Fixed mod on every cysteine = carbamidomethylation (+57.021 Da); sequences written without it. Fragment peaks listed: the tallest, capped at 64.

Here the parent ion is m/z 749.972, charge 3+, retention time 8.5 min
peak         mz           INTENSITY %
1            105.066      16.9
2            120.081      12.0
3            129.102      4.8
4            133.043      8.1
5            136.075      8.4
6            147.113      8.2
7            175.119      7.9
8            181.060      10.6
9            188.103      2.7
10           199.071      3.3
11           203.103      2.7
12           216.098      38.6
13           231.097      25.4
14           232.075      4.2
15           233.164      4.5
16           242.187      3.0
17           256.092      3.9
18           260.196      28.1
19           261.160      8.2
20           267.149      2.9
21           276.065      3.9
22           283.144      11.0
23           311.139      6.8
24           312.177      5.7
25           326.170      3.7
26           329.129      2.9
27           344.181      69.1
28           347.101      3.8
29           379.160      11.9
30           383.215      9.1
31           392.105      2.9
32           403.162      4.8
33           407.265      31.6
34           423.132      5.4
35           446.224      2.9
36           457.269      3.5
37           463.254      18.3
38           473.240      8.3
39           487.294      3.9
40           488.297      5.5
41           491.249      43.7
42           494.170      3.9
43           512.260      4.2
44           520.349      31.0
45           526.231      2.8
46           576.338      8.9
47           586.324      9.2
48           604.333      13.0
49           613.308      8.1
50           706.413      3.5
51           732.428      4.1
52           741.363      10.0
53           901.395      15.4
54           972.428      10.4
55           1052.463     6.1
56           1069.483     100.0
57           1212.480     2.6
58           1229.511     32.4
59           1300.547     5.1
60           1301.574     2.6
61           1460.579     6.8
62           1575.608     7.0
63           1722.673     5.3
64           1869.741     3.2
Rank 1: SQYFFDCACPACQTEAHR (prob. 99%)
Modified residues: only the fixed ones; Explained intensity: 53%; Bonds covered: 16 of 17
Peak identities:
175.119 y1
312.177 y2
383.215 y3
512.260 y4
613.308 y5
741.363 y6
901.395 y7
972.428 y8
1069.483 y9
1229.511 y10
1300.547 y11
1460.579 y12
1575.608 y13
1722.673 y14
1869.741 y15
216.098 b2
379.160 b3
526.231 b4
1052.463 y9-NH3
1212.480 y10-NH3
199.071 b2-NH3
188.103 a2
203.103 int(TE-CO)
231.097 int(TE)
232.075 int(CA)
276.065 int(DC)
283.144 int(YF-CO)
311.139 int(YF)
329.129 int(ACP)
347.101 int(DCA)
392.105 int(CAC)
423.132 int(FDC)
494.170 int(FDCA)
120.081 imm(F)
133.043 imm(C(cam))
136.075 imm(Y)

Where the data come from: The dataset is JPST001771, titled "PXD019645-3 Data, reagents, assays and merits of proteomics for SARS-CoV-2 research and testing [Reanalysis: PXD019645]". Sample conditions: material: cells. The protein sample was treated with trypsin for digestion. The spectra were recorded on Orbitrap Fusion Lumos.